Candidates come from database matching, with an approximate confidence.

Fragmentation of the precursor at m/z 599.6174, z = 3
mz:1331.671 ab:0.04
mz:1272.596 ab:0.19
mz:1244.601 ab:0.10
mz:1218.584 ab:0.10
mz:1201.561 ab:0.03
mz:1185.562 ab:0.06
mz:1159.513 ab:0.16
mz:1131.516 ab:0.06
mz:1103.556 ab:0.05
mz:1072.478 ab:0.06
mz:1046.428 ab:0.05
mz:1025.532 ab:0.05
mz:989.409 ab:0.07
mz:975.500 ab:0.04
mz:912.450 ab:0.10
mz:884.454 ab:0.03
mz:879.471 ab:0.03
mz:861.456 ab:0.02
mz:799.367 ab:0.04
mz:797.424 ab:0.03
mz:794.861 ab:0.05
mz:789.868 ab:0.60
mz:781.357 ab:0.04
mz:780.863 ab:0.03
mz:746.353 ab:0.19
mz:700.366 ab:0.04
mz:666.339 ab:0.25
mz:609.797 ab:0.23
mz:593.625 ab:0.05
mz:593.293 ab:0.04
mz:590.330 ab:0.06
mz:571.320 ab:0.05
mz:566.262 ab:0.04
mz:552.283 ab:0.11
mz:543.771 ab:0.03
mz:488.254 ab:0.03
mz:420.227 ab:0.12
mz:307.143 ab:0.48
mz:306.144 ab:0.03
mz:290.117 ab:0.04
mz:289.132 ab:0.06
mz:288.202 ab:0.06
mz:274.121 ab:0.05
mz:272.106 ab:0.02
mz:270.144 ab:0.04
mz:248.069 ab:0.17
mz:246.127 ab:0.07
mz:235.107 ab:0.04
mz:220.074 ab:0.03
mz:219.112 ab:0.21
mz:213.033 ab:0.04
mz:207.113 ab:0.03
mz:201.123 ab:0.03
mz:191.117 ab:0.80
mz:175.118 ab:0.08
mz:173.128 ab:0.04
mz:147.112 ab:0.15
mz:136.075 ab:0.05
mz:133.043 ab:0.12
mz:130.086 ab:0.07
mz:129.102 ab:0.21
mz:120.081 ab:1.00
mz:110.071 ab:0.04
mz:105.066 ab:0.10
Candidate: AFSC[+57.0215]IDQNRDGIIC[+57.0215]K
Confidence in the match: very strong, 99%
Modifications: carbamidomethylation on C4 and carbamidomethylation on C14 | Chemical formula: C74H121N23O25S2 | Monoisotopic mass: 1795.8345 Da | Mass error: -2.3 ppm | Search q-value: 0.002 | Protein: Myosin regulatory light chain 2, atrial isoform (MYL7, Q01449) | Location: 40-54 | Neutral mass: 1795.830 Da | Cleavage: one end was not made by the enzyme | Residues whose order the peaks leave open: A1-F2, R9-D10, G11-I12
Peak identities:
* 147.112 = y1
* 307.143 = y2
* 420.227 = y3
* 590.330 = y5
* 861.456 = y7
* 975.500 = y8
* 488.254 = y8++
* 1103.556 = y9
* 552.283 = y9++
* 1218.584 = y10
* 609.797 = y10++
* 1331.671 = y11
* 666.339 = y11++
* 746.353 = y12++
* 789.868 = y13++
* 219.112 = b2
* 306.144 = b3
* 129.102 = y1-H2O
* 130.086 = y1-NH3
* 289.132 = y2-H2O
* 290.117 = y2-NH3
* 543.771 = y9-NH3++
* 1201.561 = y10-NH3
* 780.863 = y13-H2O++
* 781.357 = y13-NH3++
* 191.117 = a2
* 207.113 = internal FS-CO
* 220.074 = internal SC[+57.0215]-CO
* 235.107 = internal FS
* 246.127 = internal C[+57.0215]I-CO
* 248.069 = internal SC[+57.0215]
* 274.121 = internal C[+57.0215]I
* 120.081 = immonium F
* 133.043 = immonium C(cam)

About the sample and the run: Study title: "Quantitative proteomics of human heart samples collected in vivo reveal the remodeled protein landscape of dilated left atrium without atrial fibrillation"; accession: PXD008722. Source organism: Homo sapiens. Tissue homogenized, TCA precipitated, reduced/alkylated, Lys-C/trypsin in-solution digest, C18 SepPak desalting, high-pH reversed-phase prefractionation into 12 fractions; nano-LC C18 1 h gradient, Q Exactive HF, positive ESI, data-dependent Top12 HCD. Recorded for this sample: material: right atrium biopsy; clinical group: mitral valve regurgitation; fraction: 12. Protease: trypsin. Fragmentation was done with HCD.